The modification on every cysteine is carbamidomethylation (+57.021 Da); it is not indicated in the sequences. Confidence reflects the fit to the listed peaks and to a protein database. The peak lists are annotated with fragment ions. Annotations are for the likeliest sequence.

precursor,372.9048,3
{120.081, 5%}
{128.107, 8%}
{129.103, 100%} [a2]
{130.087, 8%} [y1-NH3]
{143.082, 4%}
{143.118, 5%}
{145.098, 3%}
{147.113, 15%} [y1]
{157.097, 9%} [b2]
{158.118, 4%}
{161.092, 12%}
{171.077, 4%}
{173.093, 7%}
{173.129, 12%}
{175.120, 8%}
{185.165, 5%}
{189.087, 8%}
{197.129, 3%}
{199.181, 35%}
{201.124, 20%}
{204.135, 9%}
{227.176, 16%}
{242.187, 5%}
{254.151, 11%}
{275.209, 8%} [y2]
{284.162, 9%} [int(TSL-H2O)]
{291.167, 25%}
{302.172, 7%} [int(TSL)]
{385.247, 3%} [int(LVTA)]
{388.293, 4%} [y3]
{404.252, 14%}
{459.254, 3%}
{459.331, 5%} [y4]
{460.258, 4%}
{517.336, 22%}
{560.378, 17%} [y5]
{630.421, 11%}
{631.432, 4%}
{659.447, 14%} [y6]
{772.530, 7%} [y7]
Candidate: GVTSLVTALKK
Conf.: very high
Alternatives: none
Chemical formula: C50H93N13O15 | Mass error: +1.0 ppm | Matched intensity: 43% | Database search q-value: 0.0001 | Measured neutral mass: 1115.693 Da | Order not fixed by the main ion series: G1-V2, T3-S4

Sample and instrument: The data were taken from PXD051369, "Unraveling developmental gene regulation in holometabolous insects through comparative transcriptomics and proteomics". In terms of species, the sample is from Bombyx mori. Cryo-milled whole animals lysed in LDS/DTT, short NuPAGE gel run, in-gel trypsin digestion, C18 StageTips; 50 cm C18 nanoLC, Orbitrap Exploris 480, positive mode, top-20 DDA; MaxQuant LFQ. Conditions of this sample: material: whole animal; time: pupa, day 3 post-pupation; stage: pupa. Cleaved with trypsin. Data were collected with HCD fragmentation on Orbitrap Exploris 480.